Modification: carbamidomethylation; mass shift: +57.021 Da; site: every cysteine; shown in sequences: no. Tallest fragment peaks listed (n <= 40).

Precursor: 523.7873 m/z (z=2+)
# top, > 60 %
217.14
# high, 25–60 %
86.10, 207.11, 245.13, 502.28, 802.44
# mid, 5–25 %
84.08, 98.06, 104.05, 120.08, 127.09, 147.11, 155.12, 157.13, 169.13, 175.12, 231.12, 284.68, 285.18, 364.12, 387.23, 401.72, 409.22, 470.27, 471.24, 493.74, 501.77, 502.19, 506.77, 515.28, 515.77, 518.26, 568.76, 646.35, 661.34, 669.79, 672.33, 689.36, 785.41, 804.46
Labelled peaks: [(86.10, "imm. L/I"), (104.05, "imm. M"), (147.11, "y1"), (217.14, "a2"), (245.13, "b2"), (401.72, "y7 2+"), (470.27, "LK[Carbamyl]NA internal"), (515.28, "p-NH3 2+"), (518.26, "y5"), (672.33, "y6-NH3"), (689.36, "y6"), (785.41, "y7-NH3"), (802.44, "y7")]
Possible identities:
#1 LMLK[Carbamyl]NAGEK (0.90)
Modifications: carbamylation on K4
Formula: C44H79N13O14S
Theoretical neutral mass: 1045.5590 Da
Organism: Haloferax mediterranei
Residues the ladder does not order: L1-M2, N5-E8

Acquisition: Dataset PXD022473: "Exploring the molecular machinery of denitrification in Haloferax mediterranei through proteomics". The origin of the sample is Haloferax mediterranei ATCC 33500. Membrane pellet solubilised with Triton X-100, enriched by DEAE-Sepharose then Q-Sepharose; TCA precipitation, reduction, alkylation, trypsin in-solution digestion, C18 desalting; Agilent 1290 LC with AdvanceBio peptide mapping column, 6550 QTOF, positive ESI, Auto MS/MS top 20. The sample: strain: R-4 (ATCC 33500); material: membrane fraction (detergent micelles); genotype: wild type; treatment: anaerobic with 50 mM nitrate (denitrifying); time: 6 days anaerobic incubation; medium: 20% salt water with 0.5% yeast extract; extract: Triton X-100 solubilised membrane proteins; method: reversed-phase peptide LC, positive ESI QTOF, Auto MS/MS. Proteins were subjected to digestion with trypsin. Acquired with CID fragmentation.